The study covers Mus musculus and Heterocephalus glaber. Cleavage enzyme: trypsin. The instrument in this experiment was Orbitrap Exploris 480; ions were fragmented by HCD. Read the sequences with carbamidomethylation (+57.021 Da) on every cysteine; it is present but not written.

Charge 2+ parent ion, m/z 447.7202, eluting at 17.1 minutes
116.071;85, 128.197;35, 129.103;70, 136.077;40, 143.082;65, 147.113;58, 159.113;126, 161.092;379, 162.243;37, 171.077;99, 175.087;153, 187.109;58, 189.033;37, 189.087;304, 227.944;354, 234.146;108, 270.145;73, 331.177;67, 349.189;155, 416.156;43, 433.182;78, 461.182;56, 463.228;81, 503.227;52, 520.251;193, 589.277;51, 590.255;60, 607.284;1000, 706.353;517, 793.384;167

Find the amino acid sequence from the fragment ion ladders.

The 2+ precursor at m/z 447.7202 corresponds to a neutral mass of 893.426 Da.

In the y series, reading runs from the C-terminus and begins at water plus a proton (19.018):
y1 147.113: +128.095 = K
y? 349.189: +202.076 = a gap that could be A + M, or D + S, or T + T
y? 463.228: +114.039 = N
y? 520.251: +57.023 = G
y? 607.284: +87.033 = S
y? 706.353: +99.069 = V
y? 793.384: +87.031 = S
Subtracting the last y ion from MH+: 101.05 = T

What the steps support is TSVSGN[gap 202.076]K; they leave the rest open.

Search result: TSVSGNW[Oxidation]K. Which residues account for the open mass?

W[Oxidation] weighs 202.074, for the gap of 202.076.
Its calculated mass is 893.424 Da, and the precursor gives 893.426.

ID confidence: 90%
Ion assignments:
y1-18 129.103
y1 147.113
internal-SV-28 159.113
a2 161.092
b2-18 171.077
internal-SV 187.109
b2 189.087
b3-18 270.145
y2-18 331.177
y2 349.189
y3 463.228
y4-17 503.227
y4 520.251
y5-18 589.277
y5-17 590.255
y5 607.284
y6 706.353
y7 793.384